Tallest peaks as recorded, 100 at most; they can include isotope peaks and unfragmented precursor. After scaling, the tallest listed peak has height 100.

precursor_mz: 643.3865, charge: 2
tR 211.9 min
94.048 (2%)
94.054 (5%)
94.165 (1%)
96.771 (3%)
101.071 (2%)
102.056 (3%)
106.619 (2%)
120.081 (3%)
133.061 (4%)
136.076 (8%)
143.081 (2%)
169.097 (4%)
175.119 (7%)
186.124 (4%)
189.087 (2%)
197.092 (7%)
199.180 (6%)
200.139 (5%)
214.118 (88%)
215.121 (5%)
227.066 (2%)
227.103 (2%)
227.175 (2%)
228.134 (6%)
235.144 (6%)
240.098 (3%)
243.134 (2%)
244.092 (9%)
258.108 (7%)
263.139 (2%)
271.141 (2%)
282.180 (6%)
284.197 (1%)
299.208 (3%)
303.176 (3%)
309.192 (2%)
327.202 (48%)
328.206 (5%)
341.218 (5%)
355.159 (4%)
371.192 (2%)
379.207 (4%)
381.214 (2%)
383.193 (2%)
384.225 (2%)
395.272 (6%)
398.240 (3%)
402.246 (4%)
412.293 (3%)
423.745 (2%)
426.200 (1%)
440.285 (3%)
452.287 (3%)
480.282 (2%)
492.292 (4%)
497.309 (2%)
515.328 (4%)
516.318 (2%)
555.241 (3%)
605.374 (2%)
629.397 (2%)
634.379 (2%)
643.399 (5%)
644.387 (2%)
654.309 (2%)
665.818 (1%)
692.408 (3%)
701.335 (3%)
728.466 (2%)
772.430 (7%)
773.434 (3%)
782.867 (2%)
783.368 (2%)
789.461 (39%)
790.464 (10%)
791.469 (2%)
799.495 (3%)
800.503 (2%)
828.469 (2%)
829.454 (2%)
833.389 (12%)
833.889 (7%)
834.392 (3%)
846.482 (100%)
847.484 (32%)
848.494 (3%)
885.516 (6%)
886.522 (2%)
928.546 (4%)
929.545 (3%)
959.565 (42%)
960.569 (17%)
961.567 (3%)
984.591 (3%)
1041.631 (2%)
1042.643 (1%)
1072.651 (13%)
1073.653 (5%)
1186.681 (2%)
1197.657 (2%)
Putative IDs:
1. VNLLGPSLLGFR (high, 99%)
Elemental formula: C60H100N16O15
Monoisotopic mass: 1284.7554 Da
Backbone bonds with an ion: 9 of 11
Measured neutral mass: 1284.758 Da
Residues whose order the peaks leave open: V1-N2, G10-F11
Interpreted peaks: y1 = 175.12, y3 = 379.21, y4 = 492.29, y5 = 605.37, y6 = 692.41, y7 = 789.46, y8 = 846.48, y8^2 = 423.75, y9 = 959.57, y9^2 = 480.28, y10 = 1072.65, b2 = 214.12, b3 = 327.20, b4 = 440.29, b5 = 497.31, y7-NH3 = 772.43, y8-H2O = 828.47, y8-NH3 = 829.45, b2-NH3 = 197.09, b3-H2O = 309.19, a2 = 186.12, a3 = 299.21, a4 = 412.29, p-H2O^2 = 634.38, int. LL-CO = 199.18, int. NL-CO = 200.14, int. LL = 227.18, int. NL = 228.13, int. LLG = 284.20, int. NLL = 341.22, int. NLLG = 398.24, imm(F) = 120.08, b2+i = 215.12, b3+i = 328.21, y7-NH3+i = 773.43, y7+i = 790.46, y7+2i = 791.47, y8+i = 847.48, y8+2i = 848.49, y9+i = 960.57, y9+2i = 961.57, y10+i = 1073.65

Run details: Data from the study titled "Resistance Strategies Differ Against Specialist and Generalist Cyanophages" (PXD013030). Conditions of this sample: organism: Synechococcus; treatment: cyanophage infection. Proteolytic enzyme: trypsin. Measured on Q Exactive (HCD).